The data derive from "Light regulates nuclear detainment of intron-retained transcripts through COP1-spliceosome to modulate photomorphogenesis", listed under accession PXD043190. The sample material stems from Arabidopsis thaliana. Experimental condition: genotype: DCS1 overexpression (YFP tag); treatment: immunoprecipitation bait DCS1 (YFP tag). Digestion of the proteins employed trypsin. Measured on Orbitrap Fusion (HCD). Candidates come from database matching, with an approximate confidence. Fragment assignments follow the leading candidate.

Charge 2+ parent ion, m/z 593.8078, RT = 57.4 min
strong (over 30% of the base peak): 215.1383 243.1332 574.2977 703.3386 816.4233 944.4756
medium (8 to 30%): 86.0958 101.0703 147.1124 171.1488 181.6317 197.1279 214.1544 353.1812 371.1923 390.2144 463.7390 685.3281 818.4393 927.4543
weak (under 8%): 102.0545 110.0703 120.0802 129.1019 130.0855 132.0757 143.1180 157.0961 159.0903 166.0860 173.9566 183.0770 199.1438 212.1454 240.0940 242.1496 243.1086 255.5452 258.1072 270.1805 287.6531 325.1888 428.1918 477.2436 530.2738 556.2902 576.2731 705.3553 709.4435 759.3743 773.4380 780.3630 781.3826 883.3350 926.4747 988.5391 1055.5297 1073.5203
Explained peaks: 147.1124 is y1, 390.2144 is y3, 477.2436 is y4, 574.2977 is y5, 287.6531 is y5 2+, 703.3386 is y6, 816.4233 is y7, 944.4756 is y8, 1073.5203 is y9, 243.1332 is b2, 371.1923 is b3, 129.1019 is y1-H2O, 130.0855 is y1-NH3, 556.2902 is y5-H2O, 685.3281 is y6-H2O, 926.4747 is y8-H2O, 927.4543 is y8-NH3, 463.7390 is y8-H2O 2+, 353.1812 is b3-H2O, 215.1383 is a2, 214.1544 is internal QI-CO, 242.1496 is internal QI, 258.1072 is internal EQ, 428.1918 is internal PSGW, 86.0958 is imm L/I, 101.0703 is imm Q, 102.0545 is imm E, 159.0903 is imm W
Shortlist:
1) LEQIEPSGWK (near certain, 99%)
Mods: none | Chemical formula: C54H83N13O17 | Theoretical neutral mass: 1185.6030 Da | Intensity explained: 78% | Bonds covered: 8 of 9 | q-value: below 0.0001 | Observed mass: 1185.601 Da